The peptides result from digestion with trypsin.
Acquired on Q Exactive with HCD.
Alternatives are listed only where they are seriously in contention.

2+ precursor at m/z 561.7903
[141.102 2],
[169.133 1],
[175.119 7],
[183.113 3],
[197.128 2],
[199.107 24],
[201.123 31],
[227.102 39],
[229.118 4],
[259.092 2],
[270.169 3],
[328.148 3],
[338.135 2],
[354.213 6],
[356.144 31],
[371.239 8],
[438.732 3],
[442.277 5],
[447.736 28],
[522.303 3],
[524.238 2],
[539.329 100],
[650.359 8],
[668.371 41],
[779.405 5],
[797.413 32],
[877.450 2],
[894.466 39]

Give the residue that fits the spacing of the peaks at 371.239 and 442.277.
The residue matching the gap of 71.038 is alanine (A), residue mass 71.037.

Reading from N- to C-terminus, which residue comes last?
R, that is, arginine.

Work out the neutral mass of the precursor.
It is 1121.566 Da, since (m/z − 1.00728) × 2 gives that value.

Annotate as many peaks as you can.
* 169.133 = int. PV-CO
* 175.119 = y1+
* 197.128 = int. PV
* 199.107 = int. PE-CO
* 201.123 = a2+
* 227.102 = int. PE
* 229.118 = b2+
* 259.092 = int. EE
* 270.169 = y5++
* 338.135 = int. PEE-H2O
* 354.213 = y3-NH3+
* 356.144 = int. PEE
* 371.239 = y3+
* 438.732 = y8-H2O++
* 442.277 = y4+
* 447.736 = y8++
* 522.303 = y5-NH3+
* 524.238 = int. PEEPA
* 539.329 = y5+
* 650.359 = y6-H2O+
* 668.371 = y6+
* 779.405 = y7-H2O+
* 797.413 = y7+
* 894.466 = y8+

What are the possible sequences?
  DLPEEPAPVR, probability 90%

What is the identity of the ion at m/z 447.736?
Ion: y8++. m/z: 447.736. Corresponds to the last 8 residues (PEEPAPVR), charge 2+.

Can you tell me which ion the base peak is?
The ion observed at m/z 539.329 is y5+. It represents the last 5 residues (PAPVR), charge 1+.

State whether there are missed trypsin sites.
None present.

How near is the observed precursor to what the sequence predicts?
The error is -5.0 ppm relative to the theoretical m/z of 561.7931.